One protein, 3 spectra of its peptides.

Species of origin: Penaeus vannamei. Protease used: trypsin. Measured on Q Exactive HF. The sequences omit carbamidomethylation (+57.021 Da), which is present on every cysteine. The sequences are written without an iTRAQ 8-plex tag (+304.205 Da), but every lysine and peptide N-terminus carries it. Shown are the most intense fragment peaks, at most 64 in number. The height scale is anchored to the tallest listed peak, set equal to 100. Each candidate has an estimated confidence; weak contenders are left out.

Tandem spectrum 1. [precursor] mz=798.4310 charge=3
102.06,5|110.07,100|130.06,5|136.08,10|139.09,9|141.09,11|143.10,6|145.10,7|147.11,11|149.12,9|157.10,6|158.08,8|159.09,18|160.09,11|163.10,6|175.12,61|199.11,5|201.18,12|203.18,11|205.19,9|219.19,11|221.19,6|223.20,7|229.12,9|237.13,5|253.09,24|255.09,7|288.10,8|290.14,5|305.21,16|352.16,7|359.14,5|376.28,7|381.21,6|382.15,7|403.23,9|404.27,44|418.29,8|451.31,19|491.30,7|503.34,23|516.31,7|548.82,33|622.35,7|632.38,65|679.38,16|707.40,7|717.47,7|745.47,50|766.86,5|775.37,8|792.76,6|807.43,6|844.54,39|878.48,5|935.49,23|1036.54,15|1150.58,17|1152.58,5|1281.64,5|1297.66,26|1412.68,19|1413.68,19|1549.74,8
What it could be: {"VVEIVHDFNTGAQYIIDR": "confident, 99%"}
Fragment assignments: 110.07 (imm. H) | 632.38 (b3) | 175.12 (y1) | 745.47 (b4) | 404.27 (b1) | 844.54 (b5) | 548.82 (b7++) | 1297.66 (y11) | 253.09 (internal HD) | 935.49 (y8) | 503.34 (b2) | 1413.68 (y12 iso1) | 1412.68 (y12) | 1150.58 (y10) | 679.38 (y5) | 1036.54 (y9) | 136.08 (imm. Y) | 403.23 (y3) | 229.12 (internal VE) | 775.37 (y13++) | 1549.74 (y13) | 352.16 (internal VHD) | 491.30 (b6++) | 622.35 (b8++) | 516.31 (y4) | 807.43 (y6) | 792.76 (parent-NH3+++) | 237.13 (internal VH) | 290.14 (y2) | 878.48 (y7) | 766.86 (y13-NH3++) | 102.06 (imm. E)

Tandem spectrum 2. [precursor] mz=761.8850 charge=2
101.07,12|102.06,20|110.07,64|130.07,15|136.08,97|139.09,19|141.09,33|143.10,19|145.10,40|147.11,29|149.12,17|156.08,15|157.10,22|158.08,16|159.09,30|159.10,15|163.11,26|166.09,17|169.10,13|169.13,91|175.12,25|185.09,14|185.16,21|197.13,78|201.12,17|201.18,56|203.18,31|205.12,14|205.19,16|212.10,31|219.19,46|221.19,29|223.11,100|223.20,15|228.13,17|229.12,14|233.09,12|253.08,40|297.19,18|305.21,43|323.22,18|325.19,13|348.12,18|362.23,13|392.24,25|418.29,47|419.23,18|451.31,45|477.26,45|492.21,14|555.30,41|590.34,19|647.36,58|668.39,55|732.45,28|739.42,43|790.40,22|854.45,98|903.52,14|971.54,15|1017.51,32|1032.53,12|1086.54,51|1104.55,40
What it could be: {"SYLADYSPVFG": "confident, 99%"}
Fragment assignments: 223.11 (y2) | 854.45 (b5) | 136.08 (imm. Y) | 668.39 (b3) | 1086.54 (b7-H2O) | 739.42 (b4) | 305.21 (intact tag) | 555.30 (b2) | 1104.55 (b7) | 1017.51 (b6) | 392.24 (b1) | 419.23 (y4)

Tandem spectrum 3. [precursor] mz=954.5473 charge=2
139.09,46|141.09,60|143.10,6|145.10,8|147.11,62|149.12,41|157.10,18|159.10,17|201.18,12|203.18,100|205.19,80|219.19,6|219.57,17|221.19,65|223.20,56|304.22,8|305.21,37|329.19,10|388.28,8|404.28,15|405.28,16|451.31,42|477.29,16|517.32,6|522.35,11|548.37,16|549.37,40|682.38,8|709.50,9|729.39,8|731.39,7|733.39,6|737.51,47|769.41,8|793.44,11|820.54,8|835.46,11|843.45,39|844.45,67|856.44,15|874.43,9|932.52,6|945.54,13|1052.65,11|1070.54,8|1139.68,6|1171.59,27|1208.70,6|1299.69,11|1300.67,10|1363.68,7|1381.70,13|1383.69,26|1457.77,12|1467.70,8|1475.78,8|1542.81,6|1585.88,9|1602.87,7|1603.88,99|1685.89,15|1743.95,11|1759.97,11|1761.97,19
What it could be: {"KTDVSSCAK": "confident, 99%"}
Fragment assignments: 737.51 (b1) | 451.31 (y1) | 305.21 (intact tag) | 1171.59 (y8) | 856.44 (y5) | 945.54 (parent-H2O++) | 1457.77 (b8) | 1052.65 (b4) | 522.35 (y2) | 709.50 (a1) | 820.54 (b2-H2O) | 729.39 (b8++) | 769.41 (y4) | 1070.54 (y7) | 682.38 (y3) | 1208.70 (b6-H2O) | 1139.68 (b5)

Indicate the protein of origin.
Apple domain-containing protein (C7M84_019268, A0A423SF89).

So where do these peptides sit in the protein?
VVEIVHDFNTGAQYIIDR (248-265), SYLADYSPVFG (711-721), KTDVSSCAK (817-825).

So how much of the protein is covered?
The sequence coverage is 38 of 963 residues, equal to 4%.